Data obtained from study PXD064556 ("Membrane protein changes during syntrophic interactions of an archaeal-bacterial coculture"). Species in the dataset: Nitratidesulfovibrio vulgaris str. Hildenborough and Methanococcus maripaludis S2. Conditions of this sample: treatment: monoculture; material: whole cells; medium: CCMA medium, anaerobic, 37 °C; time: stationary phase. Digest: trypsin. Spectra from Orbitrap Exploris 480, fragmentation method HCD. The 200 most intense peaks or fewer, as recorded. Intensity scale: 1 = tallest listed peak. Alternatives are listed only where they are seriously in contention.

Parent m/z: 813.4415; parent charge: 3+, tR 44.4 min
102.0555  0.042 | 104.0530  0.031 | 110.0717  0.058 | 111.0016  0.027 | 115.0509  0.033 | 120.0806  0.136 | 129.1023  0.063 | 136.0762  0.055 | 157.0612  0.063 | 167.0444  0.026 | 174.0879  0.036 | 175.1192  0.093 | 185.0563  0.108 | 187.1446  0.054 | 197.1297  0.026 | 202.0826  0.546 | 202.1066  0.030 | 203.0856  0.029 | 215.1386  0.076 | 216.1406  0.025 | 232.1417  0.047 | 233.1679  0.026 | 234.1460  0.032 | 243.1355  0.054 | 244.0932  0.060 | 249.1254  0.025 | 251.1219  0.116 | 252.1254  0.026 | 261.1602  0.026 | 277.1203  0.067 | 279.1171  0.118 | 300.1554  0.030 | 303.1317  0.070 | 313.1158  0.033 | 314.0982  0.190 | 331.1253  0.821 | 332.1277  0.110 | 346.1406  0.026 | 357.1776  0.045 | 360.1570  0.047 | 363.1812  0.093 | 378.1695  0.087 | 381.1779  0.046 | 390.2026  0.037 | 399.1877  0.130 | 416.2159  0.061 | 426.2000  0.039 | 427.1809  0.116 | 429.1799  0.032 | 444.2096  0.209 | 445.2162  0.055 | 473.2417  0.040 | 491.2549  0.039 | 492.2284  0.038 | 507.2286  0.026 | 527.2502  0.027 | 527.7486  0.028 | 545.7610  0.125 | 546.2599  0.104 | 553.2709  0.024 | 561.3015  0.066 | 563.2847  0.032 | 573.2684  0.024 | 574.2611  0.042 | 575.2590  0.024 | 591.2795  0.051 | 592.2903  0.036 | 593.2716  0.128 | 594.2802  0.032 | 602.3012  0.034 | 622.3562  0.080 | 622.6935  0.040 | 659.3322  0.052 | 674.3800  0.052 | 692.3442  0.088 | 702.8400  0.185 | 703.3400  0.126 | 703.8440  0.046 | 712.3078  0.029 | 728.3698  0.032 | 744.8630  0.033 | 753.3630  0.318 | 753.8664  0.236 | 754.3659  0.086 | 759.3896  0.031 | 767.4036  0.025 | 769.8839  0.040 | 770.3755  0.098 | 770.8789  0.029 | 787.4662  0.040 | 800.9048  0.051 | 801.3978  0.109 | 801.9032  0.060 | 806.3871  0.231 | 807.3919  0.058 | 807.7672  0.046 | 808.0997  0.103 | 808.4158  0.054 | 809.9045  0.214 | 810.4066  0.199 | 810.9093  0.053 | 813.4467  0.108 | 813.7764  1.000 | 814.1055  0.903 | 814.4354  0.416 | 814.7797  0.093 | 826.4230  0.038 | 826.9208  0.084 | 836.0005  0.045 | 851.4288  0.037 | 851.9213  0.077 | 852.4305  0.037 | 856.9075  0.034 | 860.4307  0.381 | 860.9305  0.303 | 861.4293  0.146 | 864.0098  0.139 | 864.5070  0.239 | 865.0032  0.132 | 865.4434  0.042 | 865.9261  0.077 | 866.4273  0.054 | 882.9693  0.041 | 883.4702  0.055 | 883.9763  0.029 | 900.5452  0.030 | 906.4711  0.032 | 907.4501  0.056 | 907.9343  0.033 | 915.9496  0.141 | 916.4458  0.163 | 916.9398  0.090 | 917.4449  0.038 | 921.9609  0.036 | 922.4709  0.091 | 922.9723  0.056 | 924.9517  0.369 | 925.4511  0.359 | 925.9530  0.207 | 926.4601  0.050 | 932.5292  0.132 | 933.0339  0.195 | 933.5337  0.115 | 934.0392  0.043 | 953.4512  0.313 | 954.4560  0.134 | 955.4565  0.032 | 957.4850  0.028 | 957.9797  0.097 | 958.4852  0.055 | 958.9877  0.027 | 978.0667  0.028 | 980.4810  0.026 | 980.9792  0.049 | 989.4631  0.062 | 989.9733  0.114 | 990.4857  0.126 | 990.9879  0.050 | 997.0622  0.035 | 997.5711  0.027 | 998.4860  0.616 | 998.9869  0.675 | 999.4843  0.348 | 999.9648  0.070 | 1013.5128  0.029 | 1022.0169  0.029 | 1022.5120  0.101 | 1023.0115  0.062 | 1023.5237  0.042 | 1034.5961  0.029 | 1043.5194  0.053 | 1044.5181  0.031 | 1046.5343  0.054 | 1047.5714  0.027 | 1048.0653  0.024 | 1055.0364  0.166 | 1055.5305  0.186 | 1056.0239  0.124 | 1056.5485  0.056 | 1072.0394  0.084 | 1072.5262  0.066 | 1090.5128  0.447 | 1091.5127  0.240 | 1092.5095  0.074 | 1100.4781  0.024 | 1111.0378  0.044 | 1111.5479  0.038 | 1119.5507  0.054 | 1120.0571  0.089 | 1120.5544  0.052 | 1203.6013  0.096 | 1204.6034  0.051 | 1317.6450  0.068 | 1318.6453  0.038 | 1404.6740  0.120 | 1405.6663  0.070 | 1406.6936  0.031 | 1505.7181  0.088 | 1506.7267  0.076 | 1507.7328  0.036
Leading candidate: [Gln->pyro-Glu]-QAYTQHGGARPFGLALLITGIDR
How sure: good, 90%
Molecular formula: C110H172N32O31 | Calculated mass: 2437.2866 Da | Explained intensity: 10% | Cleavages seen: 9 of 22 | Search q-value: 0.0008 | Measured neutral mass: 2437.303 Da | Order not fixed by the main ion series: Q1-Y3, T4-Q5, G7-R10, P11-A15, T19-D22
Fragment annotation:
864.5070 → y17²⁺ isotope
933.0339 → y18²⁺ isotope
864.0098 → y17²⁺
120.0806 → Imm-F
865.0032 → y17²⁺ 2nd isotope
932.5292 → y18²⁺
933.5337 → y18²⁺ 2nd isotope
808.0997 → precursor-NH3³⁺ isotope
175.1192 → y1
561.3015 → y5
110.0717 → Imm-H
883.4702 → b17²⁺ isotope
136.0762 → Imm-Y
674.3800 → y6
807.7672 → precursor-NH3³⁺
934.0392 → y18²⁺ 3rd isotope
882.9693 → b17²⁺
787.4662 → y7
769.8839 → b15²⁺
826.4230 → b16²⁺
429.1799 → b4-H2O
900.5452 → y8
712.3078 → b6
883.9763 → b17²⁺ 2nd isotope
527.7486 → b10²⁺ isotope
527.2502 → b10²⁺
346.1406 → b3
Looks chimeric with: SNELFETLTSNIHFNVTEMGR, 3+, precursor 813.73. Ions: b2 202.0826, y2 232.1417, b3 331.1253, y3 363.1812, b4 444.2096, y4 492.2284, b5 591.2795, y5 593.2716, y6 692.3442, y7 806.3871, y8 953.4512, y9 1090.5128, y10 1203.6013, y11 1317.6450, y12 1404.6740, y13 1505.7181